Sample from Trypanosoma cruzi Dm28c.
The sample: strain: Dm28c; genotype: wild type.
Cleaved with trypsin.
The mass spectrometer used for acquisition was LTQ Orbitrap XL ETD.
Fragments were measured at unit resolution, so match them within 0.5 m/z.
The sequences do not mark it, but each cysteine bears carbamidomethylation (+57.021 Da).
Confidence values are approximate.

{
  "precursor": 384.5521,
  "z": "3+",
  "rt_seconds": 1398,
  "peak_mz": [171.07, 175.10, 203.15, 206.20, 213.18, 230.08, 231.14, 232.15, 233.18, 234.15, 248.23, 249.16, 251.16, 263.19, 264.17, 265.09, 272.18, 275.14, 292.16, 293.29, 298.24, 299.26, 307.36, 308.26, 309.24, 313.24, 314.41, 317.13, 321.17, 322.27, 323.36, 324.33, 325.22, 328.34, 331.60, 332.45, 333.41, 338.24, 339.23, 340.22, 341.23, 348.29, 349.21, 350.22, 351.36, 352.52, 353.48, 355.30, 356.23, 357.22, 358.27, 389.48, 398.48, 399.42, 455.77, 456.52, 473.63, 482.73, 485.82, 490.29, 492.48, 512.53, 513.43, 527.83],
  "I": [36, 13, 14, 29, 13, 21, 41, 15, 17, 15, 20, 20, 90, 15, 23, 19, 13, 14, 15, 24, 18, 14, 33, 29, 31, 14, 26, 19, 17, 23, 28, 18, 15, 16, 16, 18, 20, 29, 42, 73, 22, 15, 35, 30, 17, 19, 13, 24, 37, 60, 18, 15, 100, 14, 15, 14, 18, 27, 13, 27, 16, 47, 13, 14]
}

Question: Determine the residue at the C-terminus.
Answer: Lysine [K].

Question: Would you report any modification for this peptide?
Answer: The answer is no.

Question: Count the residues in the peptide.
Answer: It has 10 residues.

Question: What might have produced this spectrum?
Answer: KLDPAHLTEK (0.90)

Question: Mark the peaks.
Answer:
398.48: y7++
357.22: b3
512.53: y9++
339.23: b3-H2O
490.29: y4
314.41: y5++
358.27: b3 iso1
455.77: y8++
263.19: b5++

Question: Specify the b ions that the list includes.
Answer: b3 and b5.

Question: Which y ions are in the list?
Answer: y4, y5, y7, y8 and y9.

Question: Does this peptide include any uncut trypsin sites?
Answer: Missed cleavage count: 1; located after K1.

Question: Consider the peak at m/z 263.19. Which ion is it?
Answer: It is b5++ at m/z 263.19: the first 5 residues (KLDPA), charge 2+.